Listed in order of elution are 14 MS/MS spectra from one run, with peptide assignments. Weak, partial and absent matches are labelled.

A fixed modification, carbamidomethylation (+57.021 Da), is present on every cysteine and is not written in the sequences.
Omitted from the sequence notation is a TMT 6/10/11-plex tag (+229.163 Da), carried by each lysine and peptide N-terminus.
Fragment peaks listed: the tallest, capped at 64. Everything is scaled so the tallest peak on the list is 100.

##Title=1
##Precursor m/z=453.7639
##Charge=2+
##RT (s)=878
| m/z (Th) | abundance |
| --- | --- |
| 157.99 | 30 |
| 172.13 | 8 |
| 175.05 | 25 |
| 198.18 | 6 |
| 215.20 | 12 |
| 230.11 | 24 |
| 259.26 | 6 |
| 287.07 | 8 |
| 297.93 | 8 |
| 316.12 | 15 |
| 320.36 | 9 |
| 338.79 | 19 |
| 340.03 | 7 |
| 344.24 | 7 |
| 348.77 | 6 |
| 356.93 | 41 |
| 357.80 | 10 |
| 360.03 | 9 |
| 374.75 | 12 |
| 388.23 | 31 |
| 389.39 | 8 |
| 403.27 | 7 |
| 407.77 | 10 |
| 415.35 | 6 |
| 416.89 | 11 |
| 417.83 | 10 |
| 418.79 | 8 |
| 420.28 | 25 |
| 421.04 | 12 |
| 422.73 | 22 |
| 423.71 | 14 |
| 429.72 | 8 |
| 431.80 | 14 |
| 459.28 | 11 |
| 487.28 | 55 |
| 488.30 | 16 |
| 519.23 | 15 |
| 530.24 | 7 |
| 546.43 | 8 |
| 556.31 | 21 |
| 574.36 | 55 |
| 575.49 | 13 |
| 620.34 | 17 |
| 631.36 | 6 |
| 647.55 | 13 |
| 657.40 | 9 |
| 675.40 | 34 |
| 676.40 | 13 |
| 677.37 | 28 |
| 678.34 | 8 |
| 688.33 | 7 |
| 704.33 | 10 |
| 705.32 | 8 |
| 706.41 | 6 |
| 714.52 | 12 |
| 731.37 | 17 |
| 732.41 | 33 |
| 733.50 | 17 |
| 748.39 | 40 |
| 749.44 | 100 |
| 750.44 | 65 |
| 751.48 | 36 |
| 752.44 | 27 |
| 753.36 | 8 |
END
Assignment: GTVSTGR
Certainty: 85%
Peak identities:
- b3, 487.28
- b4, 574.36
- b5, 675.40
- b6, 732.41
- b2, 388.23
- y1, 175.05
- y4, 420.28
- b4-H2O, 556.31
- b6 13C, 733.50
- y6, 620.34
- b3 13C, 488.30
- y3-NH3, 316.12
- y5, 519.23
- b4 13C, 575.49
- b5 13C, 676.40
- a3, 459.28
- b5-H2O, 657.40
- b2 13C, 389.39
- b1, 287.07
- y4-NH3, 403.27
- a1, 259.26

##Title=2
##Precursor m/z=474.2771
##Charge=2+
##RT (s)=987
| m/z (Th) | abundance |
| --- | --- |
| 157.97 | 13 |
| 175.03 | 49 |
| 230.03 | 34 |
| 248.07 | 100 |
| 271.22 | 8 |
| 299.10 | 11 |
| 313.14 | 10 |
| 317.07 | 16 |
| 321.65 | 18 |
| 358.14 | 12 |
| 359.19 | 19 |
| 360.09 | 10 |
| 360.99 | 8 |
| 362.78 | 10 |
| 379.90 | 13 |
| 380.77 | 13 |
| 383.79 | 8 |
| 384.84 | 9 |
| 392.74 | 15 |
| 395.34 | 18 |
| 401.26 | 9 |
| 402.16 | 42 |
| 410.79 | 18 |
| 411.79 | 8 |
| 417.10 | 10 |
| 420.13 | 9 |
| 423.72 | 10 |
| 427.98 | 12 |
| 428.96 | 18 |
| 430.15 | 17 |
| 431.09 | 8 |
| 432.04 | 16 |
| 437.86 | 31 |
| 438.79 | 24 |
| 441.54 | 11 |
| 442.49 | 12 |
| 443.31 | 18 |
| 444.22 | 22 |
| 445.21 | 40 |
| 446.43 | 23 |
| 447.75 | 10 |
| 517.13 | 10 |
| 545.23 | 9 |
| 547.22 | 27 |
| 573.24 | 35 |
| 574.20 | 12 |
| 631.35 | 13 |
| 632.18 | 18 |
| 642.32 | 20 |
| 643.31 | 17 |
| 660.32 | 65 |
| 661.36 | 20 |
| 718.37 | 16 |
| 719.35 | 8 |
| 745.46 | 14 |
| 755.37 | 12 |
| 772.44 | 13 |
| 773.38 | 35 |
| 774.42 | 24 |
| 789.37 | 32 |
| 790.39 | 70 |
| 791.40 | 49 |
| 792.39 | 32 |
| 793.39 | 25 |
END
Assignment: no confident match

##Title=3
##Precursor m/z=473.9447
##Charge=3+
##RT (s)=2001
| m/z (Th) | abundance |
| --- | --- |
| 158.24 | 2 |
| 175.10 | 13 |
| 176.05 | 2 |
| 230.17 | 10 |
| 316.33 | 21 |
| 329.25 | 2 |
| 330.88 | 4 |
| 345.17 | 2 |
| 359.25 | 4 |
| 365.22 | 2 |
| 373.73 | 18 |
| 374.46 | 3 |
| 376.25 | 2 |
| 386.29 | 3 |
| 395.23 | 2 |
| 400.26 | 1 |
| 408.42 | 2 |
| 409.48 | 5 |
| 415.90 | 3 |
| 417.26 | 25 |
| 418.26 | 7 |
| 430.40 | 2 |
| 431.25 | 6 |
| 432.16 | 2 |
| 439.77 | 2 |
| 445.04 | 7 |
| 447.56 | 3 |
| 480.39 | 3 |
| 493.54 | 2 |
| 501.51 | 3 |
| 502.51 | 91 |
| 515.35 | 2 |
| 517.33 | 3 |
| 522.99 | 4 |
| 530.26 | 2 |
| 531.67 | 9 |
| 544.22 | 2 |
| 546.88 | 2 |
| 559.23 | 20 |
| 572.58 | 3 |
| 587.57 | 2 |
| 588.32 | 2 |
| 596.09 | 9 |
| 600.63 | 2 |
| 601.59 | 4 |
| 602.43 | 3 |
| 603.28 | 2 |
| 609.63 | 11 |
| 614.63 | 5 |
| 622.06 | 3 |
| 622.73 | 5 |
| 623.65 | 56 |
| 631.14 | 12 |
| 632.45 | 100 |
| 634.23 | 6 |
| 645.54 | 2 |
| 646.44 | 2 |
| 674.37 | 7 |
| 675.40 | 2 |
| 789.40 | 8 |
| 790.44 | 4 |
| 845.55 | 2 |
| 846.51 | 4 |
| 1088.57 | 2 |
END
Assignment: VTEDDVKR
Certainty: 90%
Peak identities:
- b7++, 623.65
- y3++, 316.33
- b3, 559.23
- y4++, 373.73
- y1, 175.10
- b5, 789.40
- b4, 674.37
- y5++, 431.25
- b5 13C, 790.44
- b5-H2O++, 386.29
- y2-NH3, 515.35
- b4 13C, 675.40
- b1, 329.25

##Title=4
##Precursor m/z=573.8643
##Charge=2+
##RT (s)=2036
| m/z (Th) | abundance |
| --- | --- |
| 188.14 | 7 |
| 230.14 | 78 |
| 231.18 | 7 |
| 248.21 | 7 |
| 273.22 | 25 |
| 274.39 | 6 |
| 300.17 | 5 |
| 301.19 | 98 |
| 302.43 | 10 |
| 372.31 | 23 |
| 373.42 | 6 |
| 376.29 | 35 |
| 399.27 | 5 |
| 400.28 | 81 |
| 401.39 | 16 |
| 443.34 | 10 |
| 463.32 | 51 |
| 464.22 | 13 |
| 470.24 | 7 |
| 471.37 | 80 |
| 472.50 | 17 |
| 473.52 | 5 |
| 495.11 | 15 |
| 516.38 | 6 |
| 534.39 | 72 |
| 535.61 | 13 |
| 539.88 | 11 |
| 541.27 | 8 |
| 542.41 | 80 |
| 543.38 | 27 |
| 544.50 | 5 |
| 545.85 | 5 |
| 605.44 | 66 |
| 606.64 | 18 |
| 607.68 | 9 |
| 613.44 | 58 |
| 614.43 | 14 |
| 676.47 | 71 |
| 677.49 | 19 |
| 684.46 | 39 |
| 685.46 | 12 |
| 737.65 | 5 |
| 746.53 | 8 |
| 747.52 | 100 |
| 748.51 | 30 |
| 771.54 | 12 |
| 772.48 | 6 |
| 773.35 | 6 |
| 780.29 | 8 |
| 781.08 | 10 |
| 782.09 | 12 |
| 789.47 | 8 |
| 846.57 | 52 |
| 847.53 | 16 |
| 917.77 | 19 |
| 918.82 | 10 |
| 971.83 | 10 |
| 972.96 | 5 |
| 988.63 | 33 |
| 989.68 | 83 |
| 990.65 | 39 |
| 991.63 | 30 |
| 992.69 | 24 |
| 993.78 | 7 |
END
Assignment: AVAAAASK
Certainty: 98%
Peak identities:
- y6, 747.52
- b1, 301.19
- b2, 400.28
- b4, 542.41
- b3, 471.37
- y3, 534.39
- y5, 676.47
- y4, 605.44
- b5, 613.44
- y7, 846.57
- y2, 463.32
- b6, 684.46
- y1, 376.29
- y6 13C, 748.51
- b4 13C, 543.38
- a1, 273.22
- a2, 372.31
- y5 13C, 677.49
- y4 13C, 606.64
- b3 13C, 472.50
- y7 13C, 847.53
- b2 13C, 401.39
- b5 13C, 614.43
- y2 13C, 464.22
- b7, 771.54
- b6 13C, 685.46
- a3, 443.34
- b7 13C, 772.48
- y3-H2O, 516.38

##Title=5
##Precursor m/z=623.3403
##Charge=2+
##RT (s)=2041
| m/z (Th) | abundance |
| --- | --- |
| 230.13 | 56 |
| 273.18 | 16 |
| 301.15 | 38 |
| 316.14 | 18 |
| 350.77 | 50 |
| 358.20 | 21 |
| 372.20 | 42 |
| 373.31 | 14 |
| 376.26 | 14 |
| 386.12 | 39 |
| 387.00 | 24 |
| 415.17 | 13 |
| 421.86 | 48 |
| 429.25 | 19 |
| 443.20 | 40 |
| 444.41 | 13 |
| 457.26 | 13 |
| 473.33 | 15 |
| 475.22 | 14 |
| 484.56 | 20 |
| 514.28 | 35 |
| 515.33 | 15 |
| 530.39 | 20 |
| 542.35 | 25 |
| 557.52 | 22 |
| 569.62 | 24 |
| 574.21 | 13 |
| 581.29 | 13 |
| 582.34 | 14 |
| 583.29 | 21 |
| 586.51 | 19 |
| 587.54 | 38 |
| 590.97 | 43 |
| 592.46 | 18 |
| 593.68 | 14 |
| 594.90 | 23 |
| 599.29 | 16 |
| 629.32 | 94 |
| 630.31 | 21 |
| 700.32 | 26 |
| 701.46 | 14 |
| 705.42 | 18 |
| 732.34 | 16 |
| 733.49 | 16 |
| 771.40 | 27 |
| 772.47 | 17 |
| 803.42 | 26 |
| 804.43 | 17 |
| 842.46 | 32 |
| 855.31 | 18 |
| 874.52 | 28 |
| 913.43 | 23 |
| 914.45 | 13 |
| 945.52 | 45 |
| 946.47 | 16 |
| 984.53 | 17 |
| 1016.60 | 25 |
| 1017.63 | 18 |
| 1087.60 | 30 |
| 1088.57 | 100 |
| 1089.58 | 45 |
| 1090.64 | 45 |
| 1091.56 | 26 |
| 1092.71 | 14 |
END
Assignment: AAAADAAAAASR
Certainty: 99%
Peak identities:
- b5, 629.32
- y11, 945.52
- b2, 372.20
- b3, 443.20
- b1, 301.15
- b4, 514.28
- b8, 842.46
- y10, 874.52
- b7, 771.40
- y9, 803.42
- b6, 700.32
- b9, 913.43
- b5 13C, 630.31
- y3-NH3, 316.14
- b10, 984.53
- y9 13C, 804.43
- b7 13C, 772.47
- y11 13C, 946.47
- a1, 273.18
- y7-H2O, 599.29
- y8, 732.34
- y11++, 473.33
- b4 13C, 515.33
- y5, 475.22
- b2 13C, 373.31
- b6 13C, 701.46
- b9 13C, 914.45
- y5-H2O, 457.26
- a3, 415.17

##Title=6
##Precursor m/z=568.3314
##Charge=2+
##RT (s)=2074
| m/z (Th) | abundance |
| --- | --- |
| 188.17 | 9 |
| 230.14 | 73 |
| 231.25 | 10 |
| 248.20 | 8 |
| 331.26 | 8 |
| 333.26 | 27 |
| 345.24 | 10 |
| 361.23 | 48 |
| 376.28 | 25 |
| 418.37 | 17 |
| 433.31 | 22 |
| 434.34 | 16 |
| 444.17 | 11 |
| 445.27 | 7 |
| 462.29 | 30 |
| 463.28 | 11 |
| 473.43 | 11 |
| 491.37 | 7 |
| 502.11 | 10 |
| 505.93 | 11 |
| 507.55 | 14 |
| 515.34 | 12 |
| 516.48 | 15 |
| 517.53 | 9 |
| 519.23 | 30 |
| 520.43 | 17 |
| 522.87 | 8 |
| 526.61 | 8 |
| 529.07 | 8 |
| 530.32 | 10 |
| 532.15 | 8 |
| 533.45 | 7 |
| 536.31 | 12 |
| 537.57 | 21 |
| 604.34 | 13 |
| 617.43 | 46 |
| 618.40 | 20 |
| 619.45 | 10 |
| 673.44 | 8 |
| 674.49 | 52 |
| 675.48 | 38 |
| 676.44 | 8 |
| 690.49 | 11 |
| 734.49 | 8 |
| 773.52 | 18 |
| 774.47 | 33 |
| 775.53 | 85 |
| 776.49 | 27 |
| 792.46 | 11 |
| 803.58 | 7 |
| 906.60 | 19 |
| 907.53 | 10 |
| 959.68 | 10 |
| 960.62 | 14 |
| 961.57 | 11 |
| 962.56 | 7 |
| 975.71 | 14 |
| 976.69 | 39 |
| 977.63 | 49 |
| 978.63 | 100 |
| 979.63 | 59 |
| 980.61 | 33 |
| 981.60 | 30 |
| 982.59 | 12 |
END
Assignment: MTGPSGK
Certainty: 95%
Peak identities:
- y6, 775.53
- y5, 674.49
- b1, 361.23
- y4, 617.43
- b3, 519.23
- b2, 462.29
- y6 13C, 776.49
- a1, 333.26
- y1, 376.28
- y2, 433.31
- y4 13C, 618.40
- b2-H2O, 444.17
- b2 13C, 463.28
- a3, 491.37

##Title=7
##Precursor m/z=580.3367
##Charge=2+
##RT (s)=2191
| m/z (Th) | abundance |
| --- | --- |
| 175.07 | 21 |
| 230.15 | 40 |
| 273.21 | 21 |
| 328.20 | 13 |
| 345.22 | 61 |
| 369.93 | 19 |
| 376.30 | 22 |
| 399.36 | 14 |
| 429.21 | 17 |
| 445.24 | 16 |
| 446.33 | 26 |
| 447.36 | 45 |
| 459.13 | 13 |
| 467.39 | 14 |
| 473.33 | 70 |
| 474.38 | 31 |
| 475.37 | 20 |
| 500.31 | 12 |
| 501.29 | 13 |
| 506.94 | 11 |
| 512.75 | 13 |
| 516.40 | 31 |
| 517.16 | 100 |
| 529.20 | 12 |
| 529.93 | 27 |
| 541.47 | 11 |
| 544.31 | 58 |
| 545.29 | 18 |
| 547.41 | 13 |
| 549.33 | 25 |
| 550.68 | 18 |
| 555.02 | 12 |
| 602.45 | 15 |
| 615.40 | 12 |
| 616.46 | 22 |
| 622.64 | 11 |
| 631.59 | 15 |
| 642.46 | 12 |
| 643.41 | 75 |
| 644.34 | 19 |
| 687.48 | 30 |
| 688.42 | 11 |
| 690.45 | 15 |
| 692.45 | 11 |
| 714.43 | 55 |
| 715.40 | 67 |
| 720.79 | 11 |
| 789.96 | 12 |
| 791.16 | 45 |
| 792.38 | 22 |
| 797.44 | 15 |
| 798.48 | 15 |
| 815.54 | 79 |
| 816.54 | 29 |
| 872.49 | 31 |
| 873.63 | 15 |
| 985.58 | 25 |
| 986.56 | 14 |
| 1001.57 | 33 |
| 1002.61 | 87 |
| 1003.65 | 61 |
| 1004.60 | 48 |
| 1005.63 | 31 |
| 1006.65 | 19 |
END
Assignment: DQAVATGLR
Certainty: 98%
Peak identities:
- y5, 517.16
- y8, 815.54
- b4, 643.41
- b2, 473.33
- y3 or b1, 345.22
- b3, 544.31
- b5, 714.43
- a3, 516.40
- b7, 872.49
- y7, 687.48
- y8 13C, 816.54
- y4, 446.33
- b8, 985.58
- y6, 616.46
- y1, 175.07
- b4 13C, 644.34
- b3 13C, 545.29
- a2, 445.24
- b6-NH3 or y8-NH3, 798.48
- b6-H2O, 797.44
- b7 13C, 873.63
- b8 13C, 986.56
- y3-NH3, 328.20
- y5-NH3, 500.31
- a4, 615.40
- y7 13C, 688.42

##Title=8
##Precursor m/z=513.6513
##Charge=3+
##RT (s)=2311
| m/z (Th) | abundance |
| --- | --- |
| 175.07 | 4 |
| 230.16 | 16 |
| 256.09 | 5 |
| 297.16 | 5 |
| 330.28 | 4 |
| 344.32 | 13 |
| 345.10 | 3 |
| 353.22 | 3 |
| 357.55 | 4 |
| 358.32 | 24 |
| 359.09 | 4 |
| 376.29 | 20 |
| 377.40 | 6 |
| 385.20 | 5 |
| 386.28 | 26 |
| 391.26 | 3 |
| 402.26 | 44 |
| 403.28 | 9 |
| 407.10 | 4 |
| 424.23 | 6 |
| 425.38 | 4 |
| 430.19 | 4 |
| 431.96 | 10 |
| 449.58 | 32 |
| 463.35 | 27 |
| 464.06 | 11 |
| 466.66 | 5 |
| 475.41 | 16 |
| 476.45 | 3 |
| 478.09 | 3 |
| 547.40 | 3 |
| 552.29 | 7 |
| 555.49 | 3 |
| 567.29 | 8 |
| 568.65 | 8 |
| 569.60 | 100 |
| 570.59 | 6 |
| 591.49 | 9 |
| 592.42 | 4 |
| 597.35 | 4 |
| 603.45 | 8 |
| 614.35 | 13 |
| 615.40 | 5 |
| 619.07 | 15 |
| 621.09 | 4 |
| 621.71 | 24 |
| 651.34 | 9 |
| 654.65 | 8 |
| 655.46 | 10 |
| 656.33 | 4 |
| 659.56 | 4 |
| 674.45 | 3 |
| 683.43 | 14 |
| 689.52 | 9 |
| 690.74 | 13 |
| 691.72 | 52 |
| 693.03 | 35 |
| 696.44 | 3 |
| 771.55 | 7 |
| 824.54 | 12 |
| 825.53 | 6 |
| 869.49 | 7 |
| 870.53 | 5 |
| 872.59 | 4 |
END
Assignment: QKPIPDVAGR
Certainty: 90%
Peak identities:
- b6++, 569.60
- y4, 402.26
- b4++, 463.35
- b1, 358.32
- b7++, 619.07
- y6, 614.35
- y8, 824.54
- y4 13C, 403.28
- y9++, 591.49
- b8++, 654.65
- y8 13C, 825.53
- y6 13C, 615.40
- a1, 330.28
- y1, 175.07

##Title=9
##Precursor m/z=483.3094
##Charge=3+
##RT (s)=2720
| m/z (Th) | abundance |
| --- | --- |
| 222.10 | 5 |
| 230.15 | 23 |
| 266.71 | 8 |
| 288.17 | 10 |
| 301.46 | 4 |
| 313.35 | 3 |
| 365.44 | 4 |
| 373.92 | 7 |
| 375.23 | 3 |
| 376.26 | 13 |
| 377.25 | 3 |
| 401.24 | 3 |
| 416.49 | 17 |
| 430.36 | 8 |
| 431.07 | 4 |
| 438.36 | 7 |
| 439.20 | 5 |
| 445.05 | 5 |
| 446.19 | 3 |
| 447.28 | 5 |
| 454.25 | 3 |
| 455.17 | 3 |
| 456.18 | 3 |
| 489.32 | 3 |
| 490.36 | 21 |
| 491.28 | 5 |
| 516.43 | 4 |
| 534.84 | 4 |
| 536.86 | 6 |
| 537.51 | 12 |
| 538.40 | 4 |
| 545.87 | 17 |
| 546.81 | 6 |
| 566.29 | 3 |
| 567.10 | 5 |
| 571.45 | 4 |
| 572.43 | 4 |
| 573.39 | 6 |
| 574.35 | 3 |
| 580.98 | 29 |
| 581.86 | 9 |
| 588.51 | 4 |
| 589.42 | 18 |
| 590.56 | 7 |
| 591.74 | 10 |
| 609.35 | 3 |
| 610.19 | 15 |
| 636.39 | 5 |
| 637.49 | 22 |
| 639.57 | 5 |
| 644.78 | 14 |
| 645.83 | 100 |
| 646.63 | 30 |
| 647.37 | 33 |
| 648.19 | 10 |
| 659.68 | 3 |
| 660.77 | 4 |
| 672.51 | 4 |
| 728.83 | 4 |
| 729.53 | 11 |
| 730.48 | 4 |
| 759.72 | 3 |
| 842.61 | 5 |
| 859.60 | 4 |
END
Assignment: GRFVGLVNK
Certainty: 99%
Peak identities:
- y2, 490.36
- y3, 589.42
- y1, 376.26
- y2 13C, 491.28
- b6, 859.60
- y1 13C, 377.25

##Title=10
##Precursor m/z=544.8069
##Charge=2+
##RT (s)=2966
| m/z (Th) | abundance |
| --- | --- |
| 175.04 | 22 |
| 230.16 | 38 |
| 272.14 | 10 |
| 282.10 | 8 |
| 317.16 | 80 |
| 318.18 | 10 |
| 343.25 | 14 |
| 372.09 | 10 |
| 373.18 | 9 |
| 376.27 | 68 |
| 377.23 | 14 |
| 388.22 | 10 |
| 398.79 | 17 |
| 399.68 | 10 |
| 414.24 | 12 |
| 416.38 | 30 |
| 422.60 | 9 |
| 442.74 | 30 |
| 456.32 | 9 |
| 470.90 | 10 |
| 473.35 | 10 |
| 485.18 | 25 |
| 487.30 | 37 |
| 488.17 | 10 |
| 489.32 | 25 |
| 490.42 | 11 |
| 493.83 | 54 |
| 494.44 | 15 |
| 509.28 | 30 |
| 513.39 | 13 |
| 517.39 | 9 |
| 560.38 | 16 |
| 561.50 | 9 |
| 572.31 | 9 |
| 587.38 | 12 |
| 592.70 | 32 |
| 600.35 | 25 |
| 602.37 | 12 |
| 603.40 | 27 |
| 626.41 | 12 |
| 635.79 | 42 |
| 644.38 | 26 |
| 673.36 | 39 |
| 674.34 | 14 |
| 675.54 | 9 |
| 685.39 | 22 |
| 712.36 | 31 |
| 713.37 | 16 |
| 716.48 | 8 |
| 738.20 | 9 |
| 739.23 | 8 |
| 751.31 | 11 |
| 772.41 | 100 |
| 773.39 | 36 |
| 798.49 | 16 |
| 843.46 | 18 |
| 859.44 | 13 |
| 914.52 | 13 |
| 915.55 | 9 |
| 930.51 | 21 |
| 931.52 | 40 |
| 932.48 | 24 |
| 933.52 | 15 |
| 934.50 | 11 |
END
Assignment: WALGDAAR
Certainty: 80%
Peak identities:
- b5, 772.41
- y3, 317.16
- y7, 673.36
- b2, 487.30
- b5 13C, 773.39
- b1, 416.38
- y5, 489.32
- b3, 600.35
- y1, 175.04
- b6, 843.46
- y7 13C, 674.34
- b7, 914.52
- y4-H2O, 414.24
- y6, 602.37
- y5 13C, 490.42
- a1, 388.22
- b2 13C, 488.17
- b7 13C, 915.55
- a3, 572.31

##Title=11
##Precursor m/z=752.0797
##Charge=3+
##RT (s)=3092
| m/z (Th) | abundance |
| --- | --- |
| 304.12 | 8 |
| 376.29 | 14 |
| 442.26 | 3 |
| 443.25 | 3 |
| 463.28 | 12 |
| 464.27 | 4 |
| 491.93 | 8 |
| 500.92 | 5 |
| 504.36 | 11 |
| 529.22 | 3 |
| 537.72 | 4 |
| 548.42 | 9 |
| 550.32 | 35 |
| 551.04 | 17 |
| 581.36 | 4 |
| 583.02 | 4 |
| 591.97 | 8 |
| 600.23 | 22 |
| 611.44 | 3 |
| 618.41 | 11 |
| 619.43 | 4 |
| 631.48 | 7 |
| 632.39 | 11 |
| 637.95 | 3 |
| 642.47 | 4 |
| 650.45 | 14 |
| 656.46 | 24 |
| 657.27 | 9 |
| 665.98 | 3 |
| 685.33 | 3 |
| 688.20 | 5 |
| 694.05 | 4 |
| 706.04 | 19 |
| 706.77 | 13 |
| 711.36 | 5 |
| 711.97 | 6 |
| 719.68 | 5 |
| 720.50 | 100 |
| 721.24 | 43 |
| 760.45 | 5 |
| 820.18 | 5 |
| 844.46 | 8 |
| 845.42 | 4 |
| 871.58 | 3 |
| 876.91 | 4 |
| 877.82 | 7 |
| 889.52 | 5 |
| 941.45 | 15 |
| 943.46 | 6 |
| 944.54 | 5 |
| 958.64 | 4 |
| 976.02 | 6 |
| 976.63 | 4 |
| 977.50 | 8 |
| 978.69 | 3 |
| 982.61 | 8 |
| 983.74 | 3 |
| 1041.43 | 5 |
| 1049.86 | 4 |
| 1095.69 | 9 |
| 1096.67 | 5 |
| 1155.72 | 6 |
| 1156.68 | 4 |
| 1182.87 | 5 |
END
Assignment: VLREEAGDVIVVPTQDER
Certainty: 85%
Peak identities:
- b8++, 550.32
- b10++, 656.46
- b9++, 600.23
- b11++, 706.04
- y2, 304.12
- y7, 844.46
- y8, 943.46
- b16++, 976.02
- y10, 1155.72
- y8 13C, 944.54
- y10 13C, 1156.68
- y7 13C, 845.42
- b3-NH3, 581.36
- b2, 442.26

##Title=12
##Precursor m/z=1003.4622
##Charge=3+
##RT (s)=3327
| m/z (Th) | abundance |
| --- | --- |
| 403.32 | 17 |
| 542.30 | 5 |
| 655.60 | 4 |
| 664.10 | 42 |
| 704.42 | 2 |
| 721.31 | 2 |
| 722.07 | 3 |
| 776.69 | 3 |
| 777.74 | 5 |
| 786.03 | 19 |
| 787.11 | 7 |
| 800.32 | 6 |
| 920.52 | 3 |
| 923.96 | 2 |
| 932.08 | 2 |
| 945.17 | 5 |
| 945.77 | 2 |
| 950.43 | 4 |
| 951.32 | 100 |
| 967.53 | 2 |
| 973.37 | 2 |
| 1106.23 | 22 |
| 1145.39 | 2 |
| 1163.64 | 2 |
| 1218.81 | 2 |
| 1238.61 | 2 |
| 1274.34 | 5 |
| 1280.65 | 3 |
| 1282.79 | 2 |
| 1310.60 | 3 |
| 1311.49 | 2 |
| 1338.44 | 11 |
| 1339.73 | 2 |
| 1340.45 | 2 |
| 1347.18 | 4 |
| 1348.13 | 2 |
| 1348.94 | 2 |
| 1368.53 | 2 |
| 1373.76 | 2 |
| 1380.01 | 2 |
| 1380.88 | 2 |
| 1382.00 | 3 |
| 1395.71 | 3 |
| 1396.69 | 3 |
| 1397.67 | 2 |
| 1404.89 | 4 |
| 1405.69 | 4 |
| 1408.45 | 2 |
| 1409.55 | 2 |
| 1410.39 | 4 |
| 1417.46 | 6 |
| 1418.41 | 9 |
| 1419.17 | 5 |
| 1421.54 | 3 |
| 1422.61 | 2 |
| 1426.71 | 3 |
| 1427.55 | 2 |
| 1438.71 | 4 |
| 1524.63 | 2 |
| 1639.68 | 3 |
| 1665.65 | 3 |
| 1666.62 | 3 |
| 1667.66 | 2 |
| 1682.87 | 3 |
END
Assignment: unidentified

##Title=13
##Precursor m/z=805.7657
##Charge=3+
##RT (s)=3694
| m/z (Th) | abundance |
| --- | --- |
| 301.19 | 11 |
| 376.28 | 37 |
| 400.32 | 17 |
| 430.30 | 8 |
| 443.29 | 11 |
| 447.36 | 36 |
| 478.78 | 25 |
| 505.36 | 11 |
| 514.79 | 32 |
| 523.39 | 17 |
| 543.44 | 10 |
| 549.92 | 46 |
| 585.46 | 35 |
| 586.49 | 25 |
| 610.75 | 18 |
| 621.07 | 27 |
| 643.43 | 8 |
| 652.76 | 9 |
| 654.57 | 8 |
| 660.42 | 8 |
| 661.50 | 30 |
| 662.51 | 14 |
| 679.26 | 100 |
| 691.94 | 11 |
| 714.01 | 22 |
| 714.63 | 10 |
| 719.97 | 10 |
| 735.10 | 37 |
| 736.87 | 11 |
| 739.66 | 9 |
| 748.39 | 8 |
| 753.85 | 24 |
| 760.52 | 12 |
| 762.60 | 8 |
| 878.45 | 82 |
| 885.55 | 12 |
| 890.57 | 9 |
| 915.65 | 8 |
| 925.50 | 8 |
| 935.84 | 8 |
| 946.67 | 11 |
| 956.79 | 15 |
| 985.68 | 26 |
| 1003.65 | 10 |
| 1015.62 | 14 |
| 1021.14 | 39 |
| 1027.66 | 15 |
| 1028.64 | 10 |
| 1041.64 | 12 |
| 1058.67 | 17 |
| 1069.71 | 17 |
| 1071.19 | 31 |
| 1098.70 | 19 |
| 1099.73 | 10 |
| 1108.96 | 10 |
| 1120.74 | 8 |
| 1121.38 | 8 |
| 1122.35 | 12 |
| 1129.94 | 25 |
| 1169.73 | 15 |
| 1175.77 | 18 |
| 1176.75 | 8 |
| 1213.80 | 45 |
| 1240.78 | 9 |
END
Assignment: GALDEAVAAAAAGDDQVDVAK
Certainty: 98%
Peak identities:
- b10++, 549.92
- y1, 376.28
- y2, 447.36
- b11++, 585.46
- y4, 661.50
- b12++, 621.07
- b10, 1098.70
- y9, 1175.77
- b9, 1027.66
- b11, 1169.73
- y4 13C, 662.51
- b7, 885.55
- y5, 760.52
- b9 13C, 1028.64
- b10 13C, 1099.73
- y7, 1003.65
- b12, 1240.78
- b18++, 935.84
- y4-H2O, 643.43
- y17++, 915.65
- y9 13C, 1176.75

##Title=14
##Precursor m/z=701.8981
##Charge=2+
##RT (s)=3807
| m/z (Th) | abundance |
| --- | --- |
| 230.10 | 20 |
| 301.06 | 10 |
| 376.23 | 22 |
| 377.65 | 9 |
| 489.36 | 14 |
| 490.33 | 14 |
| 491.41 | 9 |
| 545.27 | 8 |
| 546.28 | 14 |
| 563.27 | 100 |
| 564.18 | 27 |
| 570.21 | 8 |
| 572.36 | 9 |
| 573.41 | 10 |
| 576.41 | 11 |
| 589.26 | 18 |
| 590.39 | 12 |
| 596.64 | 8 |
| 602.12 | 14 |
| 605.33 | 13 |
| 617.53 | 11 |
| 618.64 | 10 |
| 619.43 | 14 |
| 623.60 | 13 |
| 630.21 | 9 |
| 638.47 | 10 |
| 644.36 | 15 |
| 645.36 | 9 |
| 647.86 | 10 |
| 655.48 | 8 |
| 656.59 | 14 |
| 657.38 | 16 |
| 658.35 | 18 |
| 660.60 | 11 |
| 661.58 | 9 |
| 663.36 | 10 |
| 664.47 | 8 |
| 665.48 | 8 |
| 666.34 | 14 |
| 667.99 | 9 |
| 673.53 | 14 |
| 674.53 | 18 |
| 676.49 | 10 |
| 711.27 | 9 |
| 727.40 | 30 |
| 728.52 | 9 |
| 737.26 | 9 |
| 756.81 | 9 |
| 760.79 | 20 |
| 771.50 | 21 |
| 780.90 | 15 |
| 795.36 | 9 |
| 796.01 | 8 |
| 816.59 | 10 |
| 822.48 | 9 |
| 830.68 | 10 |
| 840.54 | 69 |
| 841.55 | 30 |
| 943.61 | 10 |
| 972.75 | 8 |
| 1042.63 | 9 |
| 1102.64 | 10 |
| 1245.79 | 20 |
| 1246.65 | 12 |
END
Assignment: AFDLPGLVGER
Certainty: 95%
Peak identities:
- b3, 563.27
- y8, 840.54
- y8 13C, 841.55
- y7, 727.40
- b3 13C, 564.18
- b4-H2O, 658.35
- b7, 943.61
- y10, 1102.64
- b1, 301.06
- b4, 676.49
- y5, 573.41
- b8, 1042.63
- y6, 630.21
- y8-H2O, 822.48
- y7 13C, 728.52
- b3-H2O, 545.27

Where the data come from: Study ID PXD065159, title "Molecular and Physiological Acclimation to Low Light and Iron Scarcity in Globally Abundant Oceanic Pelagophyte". In terms of species, the sample is from Pelagomonas calceolata. Cell pellets lysed, proteins reduced, alkylated, trypsin digested, C18 desalted, TMT10plex labelled with pooled reference channels, five sets fractionated by high-pH C18 and analysed on an LTQ Orbitrap Velos. Sample conditions: strain: CCMP1756; material: cells; medium: Aquil synthetic seawater; mixed conditions: iron replete, deplete and resupply at high and low light, day and night, plus pooled reference; fraction: 3. The enzyme used for digestion was trypsin. Acquisition: CID on LTQ Orbitrap Velos. The fragment scans are low resolution (about ±0.5 m/z).